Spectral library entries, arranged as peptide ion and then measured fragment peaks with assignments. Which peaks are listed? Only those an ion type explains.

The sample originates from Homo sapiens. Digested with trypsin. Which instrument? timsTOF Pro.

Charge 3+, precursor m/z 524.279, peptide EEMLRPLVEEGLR
241.086 6 b2-H2O
259.092 11 b2
328.204 7 y3-NH3
345.227 44 y3
367.245 8 internal LRP
456.257 19 y4-H2O
474.274 50 y4
534.812 28 y9^2
585.296 7 y5-H2O
586.279 12 y5-NH3
591.354 59 y10^2
603.312 91 y5
641.313 33 b5-H2O
642.308 14 b11^2
656.874 100 y11^2
702.383 23 y6
712.880 7 y12-NH3^2
721.402 15 y12^2
815.467 6 y7
851.449 32 b7-H2O
852.437 13 b7-NH3
869.455 12 b7
912.525 12 y8
950.515 12 b8-H2O
Estimated confidence: 99%

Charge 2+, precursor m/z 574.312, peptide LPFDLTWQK
215.140 5 internal LT
258.148 7 y2-NH3
275.173 21 y2
288.136 5 internal TW
315.147 8 internal WQ
360.157 32 internal PFD
444.224 9 y3-NH3
445.246 12 a4
461.250 26 y3
473.246 11 b4
477.232 5 internal FDLT
509.263 11 y8-NH3^2
517.769 91 y8^2
544.284 5 y4-H2O
545.269 6 y4-NH3
562.299 37 y4
586.322 7 b5
658.349 4 y5-NH3
659.376 11 a6
675.383 47 y5
687.379 4 b6
790.408 78 y6
937.476 100 y7
1034.529 46 y8
Estimated confidence: 99%